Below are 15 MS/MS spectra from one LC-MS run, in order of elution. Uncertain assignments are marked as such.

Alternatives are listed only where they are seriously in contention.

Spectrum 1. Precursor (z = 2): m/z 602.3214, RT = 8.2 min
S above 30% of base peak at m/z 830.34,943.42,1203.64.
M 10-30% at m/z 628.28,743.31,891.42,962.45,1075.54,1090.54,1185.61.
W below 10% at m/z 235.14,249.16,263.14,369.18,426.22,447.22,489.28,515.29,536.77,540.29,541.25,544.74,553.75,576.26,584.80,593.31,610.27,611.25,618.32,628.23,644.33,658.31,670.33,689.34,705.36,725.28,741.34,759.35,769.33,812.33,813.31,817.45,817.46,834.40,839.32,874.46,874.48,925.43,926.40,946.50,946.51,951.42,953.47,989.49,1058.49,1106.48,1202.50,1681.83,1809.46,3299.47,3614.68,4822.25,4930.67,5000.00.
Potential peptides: {"LTDGKLEDQGK": 0.90}
Calculated mass: 1202.6143 Da
Error: +11.6 ppm
Backbone bonds with an ion: 7 of 10
Peaks accounted for:
* 447.22 = y4
* 515.29 = b5
* 536.77 = y10-H2O(2+)
* 576.26 = y5
* 593.31 = prec-H2O(2+)
* 689.34 = y6
* 817.45 = y7
* 874.46 = y8
* 989.49 = y9
* 1090.54 = y10

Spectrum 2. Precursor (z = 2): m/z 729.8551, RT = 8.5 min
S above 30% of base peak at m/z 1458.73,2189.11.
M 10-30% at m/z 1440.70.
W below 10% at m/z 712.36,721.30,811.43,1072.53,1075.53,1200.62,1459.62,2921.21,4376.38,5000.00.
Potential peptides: {"EEKPELEADKDR": 0.60, "none of these": 0.40}
Peaks accounted for:
* 1072.53 = y9
* 1200.62 = y10

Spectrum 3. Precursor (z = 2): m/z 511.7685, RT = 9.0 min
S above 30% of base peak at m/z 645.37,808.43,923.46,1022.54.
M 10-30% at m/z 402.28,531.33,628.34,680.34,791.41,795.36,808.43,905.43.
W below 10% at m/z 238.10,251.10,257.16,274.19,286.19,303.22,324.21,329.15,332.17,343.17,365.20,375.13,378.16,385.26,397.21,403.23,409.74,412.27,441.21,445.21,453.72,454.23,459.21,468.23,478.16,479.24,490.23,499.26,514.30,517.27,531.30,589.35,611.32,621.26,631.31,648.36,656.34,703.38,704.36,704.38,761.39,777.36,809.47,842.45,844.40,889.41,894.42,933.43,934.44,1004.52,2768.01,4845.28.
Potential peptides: {"VDYNEVRK": 0.95}
Calculated mass: 1021.5193 Da
Error: +3.1 ppm
Backbone bonds with an ion: 6 of 7
Peaks accounted for:
* 257.16 = y4-H2O(2+)
* 286.19 = y2-NH3
* 303.22 = y2
* 343.17 = int(NEV)
* 378.16 = b3
* 402.28 = y3
* 453.72 = y7-NH3(2+)
* 499.26 = int(NEVR)
* 514.30 = y4-NH3
* 531.33 = y4
* 621.26 = b5
* 628.34 = y5-NH3
* 645.37 = y5
* 791.41 = y6-NH3
* 808.43 = y6
* 905.43 = y7-H2O
* 923.46 = y7

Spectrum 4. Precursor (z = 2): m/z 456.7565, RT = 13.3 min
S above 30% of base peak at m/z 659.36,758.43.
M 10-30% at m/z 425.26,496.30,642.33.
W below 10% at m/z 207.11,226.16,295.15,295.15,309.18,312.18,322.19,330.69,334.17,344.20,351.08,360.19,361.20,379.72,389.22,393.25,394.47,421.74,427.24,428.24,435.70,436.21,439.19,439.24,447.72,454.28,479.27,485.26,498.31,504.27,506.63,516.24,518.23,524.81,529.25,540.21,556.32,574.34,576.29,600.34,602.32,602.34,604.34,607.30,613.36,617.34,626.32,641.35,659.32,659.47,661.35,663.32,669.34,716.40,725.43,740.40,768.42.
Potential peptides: {"GPVYALHR": 0.95}
Calculated mass: 911.4977 Da
Error: +0.8 ppm
Backbone bonds with an ion: 6 of 7
Peaks accounted for:
* 226.16 = a3
* 295.15 = y2-NH3
* 312.18 = y2
* 322.19 = int(ALH)
* 360.19 = int(PVY)
* 379.72 = y6(2+)
* 425.26 = y3
* 428.24 = y7(2+)
* 479.27 = y4-NH3
* 496.30 = y4
* 642.33 = y5-NH3
* 659.36 = y5
* 758.43 = y6

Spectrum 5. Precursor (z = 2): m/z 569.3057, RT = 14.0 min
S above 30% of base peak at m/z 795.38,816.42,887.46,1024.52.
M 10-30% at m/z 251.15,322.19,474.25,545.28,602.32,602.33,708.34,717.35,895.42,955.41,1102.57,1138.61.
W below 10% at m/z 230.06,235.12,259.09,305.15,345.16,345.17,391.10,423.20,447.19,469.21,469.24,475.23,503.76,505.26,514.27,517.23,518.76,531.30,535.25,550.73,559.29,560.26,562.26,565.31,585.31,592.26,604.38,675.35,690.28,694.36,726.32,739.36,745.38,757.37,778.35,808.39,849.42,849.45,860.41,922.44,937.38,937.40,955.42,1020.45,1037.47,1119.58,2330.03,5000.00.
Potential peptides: {"LHAVDAQVER": 0.99}
Calculated mass: 1136.5938 Da
Error: +2.7 ppm
Backbone bonds with an ion: 5 of 9
Peaks accounted for:
* 251.15 = b2
* 322.19 = b3
* 423.20 = int(HAVD)
* 503.76 = y9-H2O(2+)
* 514.27 = y4-NH3
* 585.31 = y5-NH3
* 602.33 = y5
* 717.35 = y6
* 816.42 = y7
* 887.46 = y8
* 1024.52 = y9

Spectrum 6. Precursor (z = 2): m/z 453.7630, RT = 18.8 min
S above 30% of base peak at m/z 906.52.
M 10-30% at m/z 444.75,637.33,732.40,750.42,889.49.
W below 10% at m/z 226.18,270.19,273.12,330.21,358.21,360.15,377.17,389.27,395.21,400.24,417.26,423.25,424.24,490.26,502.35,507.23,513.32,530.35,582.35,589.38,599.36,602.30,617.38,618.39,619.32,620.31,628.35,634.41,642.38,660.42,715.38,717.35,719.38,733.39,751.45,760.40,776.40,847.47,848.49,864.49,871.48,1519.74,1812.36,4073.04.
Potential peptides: {"RLFISDR": 0.98}
Calculated mass: 905.5083 Da
Error: +3.5 ppm
Backbone bonds with an ion: 6 of 6
Peaks accounted for:
* 270.19 = b2
* 273.12 = y2-NH3
* 360.15 = y3-NH3
* 377.17 = y3
* 389.27 = a3
* 400.24 = b3-NH3
* 417.26 = b3
* 490.26 = y4
* 502.35 = a4
* 513.32 = b4-NH3
* 530.35 = b4
* 589.38 = a5
* 599.36 = b5-H2O
* 617.38 = b5
* 619.32 = y5-H2O
* 620.31 = y5-NH3
* 637.33 = y5
* 715.38 = b6-NH3
* 732.40 = b6
* 733.39 = y6-NH3
* 750.42 = y6
* 906.52 = prec

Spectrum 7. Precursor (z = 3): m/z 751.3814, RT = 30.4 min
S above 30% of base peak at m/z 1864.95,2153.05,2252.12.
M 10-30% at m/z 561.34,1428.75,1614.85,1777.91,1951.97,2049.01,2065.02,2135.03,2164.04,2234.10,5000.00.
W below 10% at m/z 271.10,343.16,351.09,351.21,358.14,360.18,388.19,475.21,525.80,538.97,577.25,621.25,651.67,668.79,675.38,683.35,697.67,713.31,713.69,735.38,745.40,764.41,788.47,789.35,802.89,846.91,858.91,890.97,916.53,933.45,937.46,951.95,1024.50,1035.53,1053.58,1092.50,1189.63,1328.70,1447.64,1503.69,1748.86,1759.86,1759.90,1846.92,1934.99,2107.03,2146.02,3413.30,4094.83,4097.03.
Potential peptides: {"VSNSSYSITHHHQLNPVFGK": 0.85, "none of these": 0.15}
Calculated mass: 2251.1134 Da
Error: +4.0 ppm
Backbone bonds with an ion: 8 of 19
Peaks accounted for:
* 351.21 = y3
* 388.19 = b4
* 475.21 = b5
* 621.25 = b6-NH3
* 764.41 = y13(2+)
* 1024.50 = y18-H2O(2+)
* 1614.85 = y14
* 1759.90 = y15-H2O
* 1777.91 = y15
* 1864.95 = y16
* 1951.97 = y17
* 2049.01 = b18
* 2135.03 = y19-H2O
* 2153.05 = y19
* 2252.12 = prec

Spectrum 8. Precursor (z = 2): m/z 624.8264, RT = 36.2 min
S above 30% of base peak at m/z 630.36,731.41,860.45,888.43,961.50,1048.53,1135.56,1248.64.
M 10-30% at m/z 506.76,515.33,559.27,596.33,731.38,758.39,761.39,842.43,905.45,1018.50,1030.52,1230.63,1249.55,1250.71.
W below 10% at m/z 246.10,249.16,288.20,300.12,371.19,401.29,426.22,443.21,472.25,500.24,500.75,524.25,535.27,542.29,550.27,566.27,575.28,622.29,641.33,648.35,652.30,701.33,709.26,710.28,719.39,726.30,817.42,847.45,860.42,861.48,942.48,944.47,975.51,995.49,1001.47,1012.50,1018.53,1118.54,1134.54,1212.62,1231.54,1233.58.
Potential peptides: {"LSSTETDNLLR": 0.99}
Calculated mass: 1247.6357 Da
Error: +2.0 ppm
Backbone bonds with an ion: 9 of 10
Peaks accounted for:
* 288.20 = y2
* 371.19 = b4-H2O
* 401.29 = y3
* 472.25 = y8-H2O(2+)
* 500.24 = b5-H2O
* 515.33 = y4
* 559.27 = y10-H2O(2+)
* 630.36 = y5
* 731.41 = y6
* 842.43 = y7-H2O
* 860.45 = y7
* 944.47 = y8-NH3
* 961.50 = y8
* 1030.52 = y9-H2O
* 1048.53 = y9
* 1118.54 = y10-NH3
* 1135.56 = y10
* 1248.64 = prec

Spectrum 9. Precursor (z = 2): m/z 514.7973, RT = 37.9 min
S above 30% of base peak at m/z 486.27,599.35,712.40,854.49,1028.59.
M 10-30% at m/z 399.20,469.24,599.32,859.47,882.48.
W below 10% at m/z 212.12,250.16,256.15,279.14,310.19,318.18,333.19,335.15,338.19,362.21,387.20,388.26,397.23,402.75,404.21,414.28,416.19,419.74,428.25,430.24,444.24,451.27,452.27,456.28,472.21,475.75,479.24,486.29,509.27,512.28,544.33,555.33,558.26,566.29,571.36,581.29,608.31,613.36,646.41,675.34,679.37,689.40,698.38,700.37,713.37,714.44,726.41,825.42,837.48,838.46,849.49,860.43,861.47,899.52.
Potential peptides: {"RLTDIPWK": 0.45, "none of these": 0.55}
Peaks accounted for:
* 333.19 = y2
* 430.24 = y3
* 469.24 = b4-NH3
* 486.27 = b4
* 571.36 = a5
* 599.35 = b5
* 679.37 = b6-NH3
* 854.49 = a7
* 882.48 = b7
* 1028.59 = prec

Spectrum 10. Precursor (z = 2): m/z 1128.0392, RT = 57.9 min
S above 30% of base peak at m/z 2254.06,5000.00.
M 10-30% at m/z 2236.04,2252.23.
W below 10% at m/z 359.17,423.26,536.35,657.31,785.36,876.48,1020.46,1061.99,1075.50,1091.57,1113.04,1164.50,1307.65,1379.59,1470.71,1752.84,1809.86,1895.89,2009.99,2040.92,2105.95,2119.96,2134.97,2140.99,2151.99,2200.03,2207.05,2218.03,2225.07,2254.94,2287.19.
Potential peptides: {"NMLSGPGQYSESQPNEIYLK": 0.99}
Calculated mass: 2254.0576 Da
Error: +2.8 ppm
Backbone bonds with an ion: 11 of 19
Peaks accounted for:
* 359.17 = b3
* 423.26 = y3
* 536.35 = y4
* 657.31 = b7
* 785.36 = b8
* 876.48 = y7
* 1091.57 = y9
* 1164.50 = b11
* 1307.65 = y11
* 1379.59 = b13
* 1470.71 = y12
* 1752.84 = y15
* 1809.86 = y16
* 2009.99 = y18

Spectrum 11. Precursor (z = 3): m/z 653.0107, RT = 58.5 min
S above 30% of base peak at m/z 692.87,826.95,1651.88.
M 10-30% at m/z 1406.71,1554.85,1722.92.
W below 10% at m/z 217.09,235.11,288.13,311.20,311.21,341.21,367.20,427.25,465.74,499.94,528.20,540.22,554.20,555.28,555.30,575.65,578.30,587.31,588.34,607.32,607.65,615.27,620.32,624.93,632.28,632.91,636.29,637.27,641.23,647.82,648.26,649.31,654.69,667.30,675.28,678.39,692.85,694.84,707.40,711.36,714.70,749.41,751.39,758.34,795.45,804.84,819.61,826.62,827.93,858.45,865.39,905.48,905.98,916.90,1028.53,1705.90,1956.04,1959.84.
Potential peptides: {"FSAPGLPELNHSQVYAVK": 0.90}
Calculated mass: 1956.0105 Da
Error: -0.1 ppm
Backbone bonds with an ion: 7 of 17
Peaks accounted for:
* 217.09 = b2-H2O
* 235.11 = b2
* 288.13 = b3-H2O
* 555.30 = b6-H2O
* 692.87 = y12(2+)
* 707.40 = y6
* 749.41 = y13(2+)
* 905.48 = y17(2+)
* 905.98 = y17(2+) isotope
* 1028.53 = y9-NH3
* 1554.85 = y14
* 1651.88 = y15
* 1705.90 = y16-NH3
* 1722.92 = y16

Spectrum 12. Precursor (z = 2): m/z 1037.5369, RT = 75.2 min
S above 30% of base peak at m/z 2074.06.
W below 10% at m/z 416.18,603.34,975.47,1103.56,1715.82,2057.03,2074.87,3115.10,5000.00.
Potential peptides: {"NSDIVSDLIKEQDEEVLK": 0.50, "none of these": 0.50}
Peaks accounted for:
* 1715.82 = b15
* 2074.06 = prec

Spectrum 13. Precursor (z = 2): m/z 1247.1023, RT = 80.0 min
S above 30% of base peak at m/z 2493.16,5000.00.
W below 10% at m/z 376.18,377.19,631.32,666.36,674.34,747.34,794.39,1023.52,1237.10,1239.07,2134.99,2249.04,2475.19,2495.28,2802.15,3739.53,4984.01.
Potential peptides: {"FPNPPLSMSQC[+57.0215]LVFEDGENGVR": 0.40, "FPNPPISMSQC[+57.0215]LVFEDGENGVR": 0.15, "none of these": 0.45}
Peaks accounted for, taking the likeliest candidate:
* 631.32 = y6
* 666.36 = b6
* 2134.99 = y19
* 2249.04 = y20
* 2493.16 = prec

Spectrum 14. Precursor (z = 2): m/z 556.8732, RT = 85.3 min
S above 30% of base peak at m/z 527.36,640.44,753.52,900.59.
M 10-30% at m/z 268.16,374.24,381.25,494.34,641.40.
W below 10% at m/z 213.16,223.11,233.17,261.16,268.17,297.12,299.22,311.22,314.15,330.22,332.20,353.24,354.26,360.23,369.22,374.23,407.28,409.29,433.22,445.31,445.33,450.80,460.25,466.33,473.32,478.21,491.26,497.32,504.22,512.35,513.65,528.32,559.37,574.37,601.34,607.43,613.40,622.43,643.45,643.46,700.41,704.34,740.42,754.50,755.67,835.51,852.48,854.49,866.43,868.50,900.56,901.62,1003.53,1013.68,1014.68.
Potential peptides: {"VLFLLPVALK": 0.80, "none of these": 0.20}
Peaks accounted for:
* 268.16 = int(PVA)
* 360.23 = b3
* 374.24 = int(LFL)
* 381.25 = int(LPVA)
* 445.31 = a4
* 450.80 = y8(2+)
* 473.32 = b4
* 527.36 = y5
* 640.44 = y6
* 753.52 = y7
* 900.59 = y8
* 1013.68 = y9

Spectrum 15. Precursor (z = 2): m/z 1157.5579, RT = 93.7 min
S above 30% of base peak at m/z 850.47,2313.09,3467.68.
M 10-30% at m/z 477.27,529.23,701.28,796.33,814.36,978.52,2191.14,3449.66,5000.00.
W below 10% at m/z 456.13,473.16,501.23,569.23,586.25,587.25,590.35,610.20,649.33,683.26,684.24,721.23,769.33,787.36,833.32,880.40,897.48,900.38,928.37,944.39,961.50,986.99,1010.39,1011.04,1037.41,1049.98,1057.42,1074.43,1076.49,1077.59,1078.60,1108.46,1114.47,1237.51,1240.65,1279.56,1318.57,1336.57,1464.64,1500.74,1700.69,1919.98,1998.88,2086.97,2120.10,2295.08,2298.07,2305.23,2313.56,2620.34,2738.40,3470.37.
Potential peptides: {"DIDKAGDIMDYVQPYIGSVSK": 0.75, "none of these": 0.25}
Peaks accounted for:
* 477.27 = y5
* 529.23 = b10-NH3(2+)
* 590.35 = y6
* 850.47 = y8
* 961.50 = y9-NH3
* 978.52 = y9
* 1077.59 = y10
* 1240.65 = y11

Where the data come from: The sample was obtained from Adineta vaga. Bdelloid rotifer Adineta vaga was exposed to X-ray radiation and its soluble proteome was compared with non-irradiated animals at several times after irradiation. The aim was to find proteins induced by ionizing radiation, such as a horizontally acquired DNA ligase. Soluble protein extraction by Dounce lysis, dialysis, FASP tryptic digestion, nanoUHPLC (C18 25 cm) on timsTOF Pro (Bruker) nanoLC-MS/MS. Sample conditions: material: whole animal soluble protein extract. Digestion was done with trypsin. Measurements were performed with timsTOF Pro as the instrument.